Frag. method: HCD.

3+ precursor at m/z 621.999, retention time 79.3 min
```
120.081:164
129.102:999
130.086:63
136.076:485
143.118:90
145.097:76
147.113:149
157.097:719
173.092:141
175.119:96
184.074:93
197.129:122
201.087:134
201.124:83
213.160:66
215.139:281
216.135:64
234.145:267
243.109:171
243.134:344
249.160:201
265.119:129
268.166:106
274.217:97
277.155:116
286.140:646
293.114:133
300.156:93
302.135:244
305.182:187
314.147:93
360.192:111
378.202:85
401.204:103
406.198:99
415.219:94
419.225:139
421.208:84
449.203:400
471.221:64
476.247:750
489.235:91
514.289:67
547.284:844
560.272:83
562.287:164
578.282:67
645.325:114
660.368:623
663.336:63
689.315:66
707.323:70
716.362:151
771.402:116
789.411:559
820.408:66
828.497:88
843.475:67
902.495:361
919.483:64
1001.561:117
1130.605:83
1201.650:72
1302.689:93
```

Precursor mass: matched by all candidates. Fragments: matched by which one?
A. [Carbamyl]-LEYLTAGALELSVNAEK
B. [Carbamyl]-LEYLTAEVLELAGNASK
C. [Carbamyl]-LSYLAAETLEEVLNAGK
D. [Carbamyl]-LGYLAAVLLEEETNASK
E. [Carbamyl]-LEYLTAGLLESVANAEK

Answer: B
Count the b and y ions that match: 9 for A, 18 for B, 2 for C, 5 for D and 9 for E.

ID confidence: secure
Peak assignments: a1 129.102 | y6 547.284 | y5 476.247 | b1 157.097 | b2 286.140 | y7 660.368 | y8 789.411 | Y immonium 136.076 | b3 449.203 | y9 902.495 | internal LE 243.134 | internal LT 215.139 | y2 234.145 | internal TAE 302.135 | internal YL-CO 249.160 | y3 305.182 | internal AGN 243.109 | b4 562.287 | b6-H2O 716.362 | y1 147.113 | internal TA 173.092 | y4 419.225 | internal AE 201.087 | internal EY 293.114 | internal EY-CO 265.119 | internal LT-H2O 197.129 | y10 1001.561 | internal YL 277.155 | y8-H2O 771.402 | b5-H2O 645.325 | internal YLT-H2O 360.192 | internal TAEV 401.204 | internal EYL 406.198 | internal LTAE 415.219 | internal AGNA 314.147 | y13 1302.689 | internal AEV 300.156 | internal YLT 378.202 | a3 421.208 | y11 1130.605 | internal TA-CO 145.097 | y12 1201.650 | internal VL 213.160 | y2-H2O 216.135 | y1-NH3 130.086 | b5 663.336